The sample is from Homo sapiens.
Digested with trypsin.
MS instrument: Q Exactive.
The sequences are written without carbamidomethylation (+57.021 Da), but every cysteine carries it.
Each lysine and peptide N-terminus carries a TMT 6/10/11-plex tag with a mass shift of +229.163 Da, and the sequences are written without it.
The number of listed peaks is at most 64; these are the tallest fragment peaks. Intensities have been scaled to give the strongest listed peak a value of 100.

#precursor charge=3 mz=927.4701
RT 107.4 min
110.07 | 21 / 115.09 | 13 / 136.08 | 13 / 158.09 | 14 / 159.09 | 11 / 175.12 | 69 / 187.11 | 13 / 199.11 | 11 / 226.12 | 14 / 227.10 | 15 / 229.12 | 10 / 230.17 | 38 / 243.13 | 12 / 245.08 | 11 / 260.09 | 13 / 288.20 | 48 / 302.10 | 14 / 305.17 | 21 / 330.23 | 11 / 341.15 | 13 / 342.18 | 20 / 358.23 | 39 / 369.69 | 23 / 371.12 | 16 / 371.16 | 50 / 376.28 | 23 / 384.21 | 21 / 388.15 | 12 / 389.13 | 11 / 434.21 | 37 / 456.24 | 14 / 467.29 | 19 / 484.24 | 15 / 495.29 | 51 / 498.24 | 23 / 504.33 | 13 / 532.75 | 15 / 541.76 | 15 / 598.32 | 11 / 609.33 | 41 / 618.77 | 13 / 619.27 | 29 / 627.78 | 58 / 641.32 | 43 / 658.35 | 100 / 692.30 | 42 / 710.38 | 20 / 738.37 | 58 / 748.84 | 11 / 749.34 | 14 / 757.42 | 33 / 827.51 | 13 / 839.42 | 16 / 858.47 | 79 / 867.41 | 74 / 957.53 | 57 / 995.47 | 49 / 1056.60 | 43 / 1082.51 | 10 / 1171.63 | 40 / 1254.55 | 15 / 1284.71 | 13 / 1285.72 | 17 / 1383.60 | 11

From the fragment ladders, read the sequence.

The precursor has m/z 927.4701 and charge 3+, which gives a neutral mass of 2779.388 Da.

y ions, from the C-terminus, starting at water plus a proton (19.018):
y1 175.12: +156.10 = R
y2 288.20: +113.08 = L/I
y 658.35: +370.15 = residues not identified by this step
y 757.42: +99.07 = V
y 858.47: +101.05 = T
y 957.53: +99.06 = V
y 1056.60: +99.07 = V
y 1171.63: +115.03 = D
y 1284.71: +113.08 = L/I
MH+ - last y ion: 1495.69 = residues not identified by this step

Reading the b ions from the N-terminus, with a proton (1.007) as the start:
b1 358.23: +357.22 = Q with the terminal +229.16
b2 495.29: +137.06 = H
b3 609.33: +114.04 = N
b4 738.37: +129.04 = E
b5 867.41: +129.04 = E
b6 995.47: +128.06 = Q
b7 1082.51: +87.04 = S
b9 1254.55: +172.04 = perhaps D + G (order unknown)
b10 1383.60: +129.05 = E

Between the cleavages of b 1383.60 and y 1284.71, by the precursor mass: 113.09 = L/I

From these steps alone: QHNEEQS(172.04 Da)ELLDVVTV(370.15 Da)LR. L stands for leucine or isoleucine, which have the same mass.

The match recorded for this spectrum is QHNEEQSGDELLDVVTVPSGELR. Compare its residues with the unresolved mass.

172.04 = GD (calculated 172.048)
370.15 = PSGE (calculated 370.149)
Whole peptide: calculated 2779.383 Da, measured 2779.388.

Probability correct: 99%
Peak annotations: y6 (658.35) | y8 (858.47) | b5 (867.41) | y1 (175.12) | b4 (738.37) | b9 2+ (627.78) | y9 (957.53) | b2 (495.29) | internal PSGE (371.16) | b6 (995.47) | y2 (288.20) | y6-NH3 (641.32) | y10 (1056.60) | b10 2+ (692.30) | b3 (609.33) | y11 (1171.63) | b1 (358.23) | intact tag (230.17) | b5 2+ (434.21) | y7 (757.42) | b9-NH3 2+ (619.27) | b6 2+ (498.24) | b4 2+ (369.69) | imm(H) (110.07) | b3 2+ (305.17) | a4 (710.38) | a2 (467.29) | y12 isotope (1285.72) | a5 (839.42) | b9 (1254.55) | internal PSGEL (484.24) | b7-H2O 2+ (532.75) | b7 2+ (541.76) | y1-NH3 (158.09) | internal GDE (302.10) | b11 2+ isotope (749.34) | internal SGD (260.09) | b9-H2O 2+ (618.77) | y12 (1284.71) | internal EL (243.13) | internal QSGD (388.15) | internal DE (245.08) | b10 (1383.60) | a1 (330.23) | b11 2+ (748.84) | internal SGDE (389.13) | internal LD (229.12) | b7 (1082.51)